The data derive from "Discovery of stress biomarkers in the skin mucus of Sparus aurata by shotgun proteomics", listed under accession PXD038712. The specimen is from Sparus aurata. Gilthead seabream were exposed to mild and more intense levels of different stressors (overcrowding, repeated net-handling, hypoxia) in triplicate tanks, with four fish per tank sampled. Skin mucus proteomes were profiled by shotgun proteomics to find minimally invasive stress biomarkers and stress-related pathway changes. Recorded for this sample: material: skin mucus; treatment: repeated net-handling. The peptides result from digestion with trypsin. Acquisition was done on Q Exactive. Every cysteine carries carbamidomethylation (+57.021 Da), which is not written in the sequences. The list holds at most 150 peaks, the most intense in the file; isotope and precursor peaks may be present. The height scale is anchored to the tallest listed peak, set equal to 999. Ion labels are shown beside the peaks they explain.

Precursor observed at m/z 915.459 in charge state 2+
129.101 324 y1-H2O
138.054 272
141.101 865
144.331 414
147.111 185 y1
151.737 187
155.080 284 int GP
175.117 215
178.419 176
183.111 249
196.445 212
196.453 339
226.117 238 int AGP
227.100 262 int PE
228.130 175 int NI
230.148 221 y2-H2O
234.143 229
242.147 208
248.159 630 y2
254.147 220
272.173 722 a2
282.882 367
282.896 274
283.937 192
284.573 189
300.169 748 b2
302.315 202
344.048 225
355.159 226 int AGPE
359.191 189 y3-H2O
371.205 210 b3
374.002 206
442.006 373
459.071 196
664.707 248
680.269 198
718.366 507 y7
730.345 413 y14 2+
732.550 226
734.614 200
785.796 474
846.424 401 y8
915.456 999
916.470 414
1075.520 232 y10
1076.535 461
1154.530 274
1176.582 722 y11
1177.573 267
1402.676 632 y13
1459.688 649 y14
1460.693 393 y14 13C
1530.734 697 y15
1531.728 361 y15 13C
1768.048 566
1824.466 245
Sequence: LWAGPETTQQGGNIETK, probability 99%
Modifications: none
Chemical formula: C79H124N22O28
Theoretical neutral mass: 1828.8955 Da
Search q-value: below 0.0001
Protein: Zinc finger protein 462 (ZNF462, A0A671VCK2)
Location: 1220-1236
Taxon: Sparus aurata